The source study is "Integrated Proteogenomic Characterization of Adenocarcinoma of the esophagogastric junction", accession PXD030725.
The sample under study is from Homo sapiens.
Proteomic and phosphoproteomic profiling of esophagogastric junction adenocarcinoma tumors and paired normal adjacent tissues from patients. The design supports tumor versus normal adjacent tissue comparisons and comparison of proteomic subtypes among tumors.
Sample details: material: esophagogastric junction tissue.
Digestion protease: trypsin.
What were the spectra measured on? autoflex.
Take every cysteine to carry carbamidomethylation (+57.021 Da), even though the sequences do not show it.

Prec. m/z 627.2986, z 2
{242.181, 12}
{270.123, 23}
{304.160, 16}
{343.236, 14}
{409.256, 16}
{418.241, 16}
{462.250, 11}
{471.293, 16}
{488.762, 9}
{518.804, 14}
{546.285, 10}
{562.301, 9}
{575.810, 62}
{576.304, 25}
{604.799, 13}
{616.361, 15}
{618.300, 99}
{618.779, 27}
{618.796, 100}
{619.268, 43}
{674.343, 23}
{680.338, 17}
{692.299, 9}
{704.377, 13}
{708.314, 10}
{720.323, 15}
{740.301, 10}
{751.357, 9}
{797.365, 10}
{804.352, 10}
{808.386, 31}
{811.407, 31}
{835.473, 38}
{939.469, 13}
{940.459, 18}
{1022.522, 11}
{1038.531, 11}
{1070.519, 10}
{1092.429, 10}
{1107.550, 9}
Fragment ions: y2 = 304.16, y4 = 546.29, parent-H2O 2+ = 618.30, parent-NH3 2+ = 618.80, y5 = 674.34, b5 = 708.31, y6 = 811.41, y7 = 939.47
Assignment: QWQHQELER
ID confidence: 0.99
Lower-ranked matches: -
PTMs: none; Chemical formula: C54H80N18O17; Mass error: -9.8 ppm; Explained intensity: 35%; Cleavages seen: 5 of 8; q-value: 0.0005; Species: Homo sapiens; Observed mass: 1252.583 Da; Stretches of unproven order: Q1-W2, E6-L7, E8-R9